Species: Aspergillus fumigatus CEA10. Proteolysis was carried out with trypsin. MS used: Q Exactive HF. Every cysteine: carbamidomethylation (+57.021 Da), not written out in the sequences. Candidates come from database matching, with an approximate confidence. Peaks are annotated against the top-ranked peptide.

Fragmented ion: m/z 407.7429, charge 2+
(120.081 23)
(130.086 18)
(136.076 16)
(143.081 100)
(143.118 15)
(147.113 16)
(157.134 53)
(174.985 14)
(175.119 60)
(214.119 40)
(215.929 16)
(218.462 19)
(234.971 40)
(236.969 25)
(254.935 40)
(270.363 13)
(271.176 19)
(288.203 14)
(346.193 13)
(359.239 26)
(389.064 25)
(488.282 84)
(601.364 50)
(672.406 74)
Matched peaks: y1 +R at 175.119, y2 +L at 288.203, y3 +A at 359.239, y4 +E at 488.282, y5 +I at 601.364, y6 +A at 672.406, b2 +AA at 143.081, b3 +A at 214.119, y2-NH3 at 271.176
Sequence: AAAIEALR
Conf.: 99%
Not ruled out: none
Modified residues: none | Monoisotopic mass: 813.4709 Da | Bond coverage: 6 of 7 | Protein match: 60S ribosomal protein L10 (AFUA_2G09210, Q4X1P8) | Species: Aspergillus fumigatus | Precursor neutral mass: 813.471 Da | Residues whose order the peaks leave open: none